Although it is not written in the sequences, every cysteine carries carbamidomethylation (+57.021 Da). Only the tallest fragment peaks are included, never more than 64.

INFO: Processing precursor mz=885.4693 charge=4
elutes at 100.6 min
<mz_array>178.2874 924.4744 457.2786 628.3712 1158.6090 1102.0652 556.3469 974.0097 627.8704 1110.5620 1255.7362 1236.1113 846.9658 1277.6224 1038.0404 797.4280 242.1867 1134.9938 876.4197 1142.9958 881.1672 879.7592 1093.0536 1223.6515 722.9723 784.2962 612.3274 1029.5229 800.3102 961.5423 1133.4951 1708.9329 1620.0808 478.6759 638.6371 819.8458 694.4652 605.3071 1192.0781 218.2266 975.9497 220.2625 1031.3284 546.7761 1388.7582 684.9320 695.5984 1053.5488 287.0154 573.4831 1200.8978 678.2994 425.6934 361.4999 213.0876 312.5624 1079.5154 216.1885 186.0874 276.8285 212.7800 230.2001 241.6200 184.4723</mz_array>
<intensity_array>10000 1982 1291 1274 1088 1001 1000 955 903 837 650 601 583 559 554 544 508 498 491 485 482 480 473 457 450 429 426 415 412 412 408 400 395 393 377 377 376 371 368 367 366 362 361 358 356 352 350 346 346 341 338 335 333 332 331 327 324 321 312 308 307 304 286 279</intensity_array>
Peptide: VLDHQDVFGVLLQQVGTTGEIHDYTALISELK
Estimated confidence: 60%
Lower-ranked matches: none in contention
Peak annotations: 242.1867 [y2-H2O], 546.7761 [b10-H2O^2+], 612.3274 [b11^2+], 924.4744 [y17^2+], 974.0097 [y18^2+], 1029.5229 [y19-NH3^2+], 1038.0404 [y19^2+], 1093.0536 [y20-H2O^2+], 1102.0652 [y20^2+], 1110.5620 [b10], 1158.6090 [y21^2+], 1223.6515 [b11]

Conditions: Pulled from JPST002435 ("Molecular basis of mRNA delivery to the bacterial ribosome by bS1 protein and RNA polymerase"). The sample was prepared from Escherichia coli. The sample: fraction: peptide SEC fraction 5. Digestion protease: trypsin. Run on Orbitrap Fusion Lumos, fragmented with HCD.